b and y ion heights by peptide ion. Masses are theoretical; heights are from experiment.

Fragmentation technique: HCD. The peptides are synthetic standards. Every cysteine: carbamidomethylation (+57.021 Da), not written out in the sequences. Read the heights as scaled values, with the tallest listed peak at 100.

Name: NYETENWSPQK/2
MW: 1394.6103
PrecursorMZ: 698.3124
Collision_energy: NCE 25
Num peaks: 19
147.113 9 y1
275.171 4 y2
278.114 69 b2
372.224 66 y3
407.156 41 b3
459.256 57 y4
495.238 1 y8(2+)
508.204 8 b4
559.759 2 y9(2+)
641.291 9 y10(2+)
645.336 18 y5
751.289 4 b6
759.378 30 y6
888.421 30 y7
937.369 11 b7
989.469 84 y8
1024.401 5 b8
1118.511 100 y9
1249.512 2 b10

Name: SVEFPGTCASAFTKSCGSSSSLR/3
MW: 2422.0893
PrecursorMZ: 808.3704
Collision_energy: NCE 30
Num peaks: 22
175.119 3 y1
187.108 24 b2
316.150 26 b3
463.219 4 b4
534.759 2 y10(2+)
658.817 2 y12(2+)
693.353 2 y7
694.335 3 y13(2+)
737.851 3 y14(2+)
773.370 4 y15(2+)
853.383 8 y8
903.909 6 y17(2+)
932.420 10 y18(2+)
940.415 9 y9
980.946 100 y19(2+)
1054.480 13 y20(2+)
1068.510 4 y10
1119.002 13 y21(2+)
1169.558 4 y11
1316.626 3 y12
1387.663 3 y13
1474.695 2 y14

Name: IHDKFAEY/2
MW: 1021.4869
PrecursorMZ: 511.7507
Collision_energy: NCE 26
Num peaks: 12
182.081 47 y1
251.150 43 b2
311.124 3 y2
366.177 7 b3
421.214 22 b7(2+)
455.209 100 y7(2+)
641.341 6 b5
657.324 6 y5
712.378 9 b6
772.351 43 y6
841.420 21 b7
909.410 9 y7

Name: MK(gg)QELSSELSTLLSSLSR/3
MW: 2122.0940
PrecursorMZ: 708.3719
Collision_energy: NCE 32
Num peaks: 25
175.119 7 y1
262.151 7 y2
372.689 2 b5(2+)
374.186 6 b2
375.235 7 y3
416.205 1 b6(2+)
438.761 1 y8(2+)
462.267 25 y4
502.244 6 b3
524.242 11 b8(2+)
549.299 81 y5
580.784 8 b9(2+)
624.300 3 b10(2+)
631.287 6 b4
662.383 100 y6
744.371 13 b5
775.467 33 y7
831.403 9 b6
876.515 27 y8
918.435 8 b7
963.547 44 y9
1047.478 28 b8
1076.631 9 y10
1160.562 8 b9
1348.641 2 b11

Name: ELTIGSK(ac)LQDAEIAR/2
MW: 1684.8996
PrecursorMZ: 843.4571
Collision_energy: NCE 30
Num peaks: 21
175.119 9 y1
243.134 13 b2
246.156 17 y2
344.182 21 b3
359.240 10 y3
457.266 1 b4
488.283 7 y4
543.301 3 y9(2+)
559.320 18 y5
615.328 5 y11(2+)
671.870 14 y12(2+)
674.347 18 y6
722.394 8 y13(2+)
771.425 1 b7
802.405 36 y7
915.489 43 y8
1085.595 19 y9
1172.627 28 y10
1229.648 100 y11
1342.733 14 y12
1443.780 7 y13

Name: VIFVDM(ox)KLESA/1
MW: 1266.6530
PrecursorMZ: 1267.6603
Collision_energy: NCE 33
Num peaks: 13
213.160 55 b2
360.228 100 b3
459.297 18 b4
547.309 44 y5
574.324 46 b5
694.344 21 y6
721.359 20 b6
809.371 15 y7
849.454 38 b7
962.538 50 b8
1055.508 11 y9
1091.581 26 b9
1178.613 17 b10

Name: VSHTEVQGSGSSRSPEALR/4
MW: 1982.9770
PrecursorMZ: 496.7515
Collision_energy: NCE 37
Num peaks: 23
175.119 25 y1
277.632 3 b5(2+)
288.203 2 y2
293.171 2 y5(2+)
324.167 10 b3
327.166 2 b6(2+)
359.240 17 y3
414.738 2 y7(2+)
425.214 9 b4
458.254 11 y8(2+)
467.224 3 b14(3+)
488.283 3 y4
501.770 16 y9(2+)
530.281 48 y10(2+)
554.257 41 b5
566.268 1 b17(3+)
573.797 26 y11(2+)
585.336 16 y5
602.307 100 y12(2+)
653.325 16 b6
666.337 12 y13(2+)
672.367 16 y6
830.916 2 y16(2+)

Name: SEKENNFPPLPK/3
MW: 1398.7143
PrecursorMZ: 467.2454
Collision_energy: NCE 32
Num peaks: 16
147.113 10 y1
217.082 8 b2
244.166 52 y2
276.181 17 y5(2+)
345.177 2 b3
351.656 5 b6(2+)
357.250 4 y3
425.190 2 b7(2+)
454.302 25 y4
474.219 4 b4
551.355 100 y5
588.262 9 b5
592.327 2 y10(2+)
698.424 3 y6
702.305 26 b6
849.374 2 b7

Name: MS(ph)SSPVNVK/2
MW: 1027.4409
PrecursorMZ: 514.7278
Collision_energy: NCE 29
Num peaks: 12
147.113 23 y1
246.181 11 y2
278.676 20 y5(2+)
299.046 19 b2
322.192 5 y6(2+)
360.224 26 y3
449.208 2 y8(2+)
459.293 7 y4
556.345 100 y5
643.377 46 y6
730.409 46 y7
897.408 31 y8

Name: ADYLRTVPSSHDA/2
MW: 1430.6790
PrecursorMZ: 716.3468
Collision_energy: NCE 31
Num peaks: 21
205.082 3 y2
342.141 43 y3
350.135 6 b3
410.222 2 b7(2+)
429.173 12 y4
458.748 3 b8(2+)
516.205 7 y5
541.783 4 y10(2+)
613.258 62 y6
614.309 24 b11(2+)
619.320 7 b5
623.315 40 y11(2+)
671.823 100 b12(2+)
680.828 23 y12(2+)
720.367 11 b6
813.374 3 y8
819.436 78 b7
916.489 5 b8
1003.521 21 b9
1090.553 62 b10
1227.612 3 b11

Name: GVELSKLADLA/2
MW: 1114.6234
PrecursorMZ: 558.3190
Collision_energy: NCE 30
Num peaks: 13
157.097 77 b2
203.139 23 y2
286.140 49 b3
399.224 6 b4
529.808 6 y10(2+)
630.382 15 y6
717.414 61 y7
727.435 13 b7
798.472 19 b8
830.498 45 y8
913.499 100 b9
959.541 40 y9
1026.583 8 b10

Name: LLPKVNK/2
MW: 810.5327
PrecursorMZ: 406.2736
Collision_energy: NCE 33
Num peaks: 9
147.113 12 y1
227.175 12 b2
261.156 24 y2
293.190 45 y5(2+)
349.732 4 y6(2+)
360.224 34 y3
488.319 17 y4
585.372 100 y5
698.456 4 y6

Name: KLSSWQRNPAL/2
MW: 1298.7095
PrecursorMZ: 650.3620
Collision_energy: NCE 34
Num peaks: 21
132.102 3 y1
203.139 3 y2
242.186 21 b2
300.192 23 y3
329.218 8 b3
414.235 3 y4
416.250 2 b4
443.748 2 b7(2+)
500.770 17 b8(2+)
549.296 11 b9(2+)
570.336 15 y5
584.815 26 b10(2+)
602.330 2 b5
698.394 18 y6
730.388 2 b6
884.474 17 y7
886.489 5 b7
971.506 24 y8
1000.532 14 b8
1058.538 100 y9
1171.622 35 y10